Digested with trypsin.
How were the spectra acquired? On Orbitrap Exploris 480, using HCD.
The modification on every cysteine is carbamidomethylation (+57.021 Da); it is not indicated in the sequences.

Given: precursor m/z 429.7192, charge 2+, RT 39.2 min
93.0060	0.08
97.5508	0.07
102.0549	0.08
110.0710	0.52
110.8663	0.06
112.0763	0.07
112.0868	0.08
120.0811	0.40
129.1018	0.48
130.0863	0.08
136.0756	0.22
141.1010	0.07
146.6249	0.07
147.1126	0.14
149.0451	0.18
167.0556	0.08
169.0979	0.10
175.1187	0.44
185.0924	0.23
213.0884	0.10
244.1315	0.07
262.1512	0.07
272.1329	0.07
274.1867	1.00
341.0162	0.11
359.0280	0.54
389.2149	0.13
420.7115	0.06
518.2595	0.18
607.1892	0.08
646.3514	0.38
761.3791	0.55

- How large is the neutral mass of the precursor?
  Computed: 857.424 Da. Method: (m/z − 1.00728) × 2.

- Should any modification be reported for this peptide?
  Nope.

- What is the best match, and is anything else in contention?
  PDKEDVR (prob. 99%)

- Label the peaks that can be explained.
  imm(E) = 102.0549; imm(R-NH3) = 112.0868; y1 = 175.1187; a2 = 185.0924; b2 = 213.0884; int DK = 244.1315; y2 = 274.1867; y3 = 389.2149; prec-H2O²⁺ = 420.7115; y4 = 518.2595; y5 = 646.3514; y6 = 761.3791

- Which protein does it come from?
  Phosphomethylpyrimidine synthase (thiC, Q1LS28), residues 503 to 509.

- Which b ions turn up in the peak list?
  b2.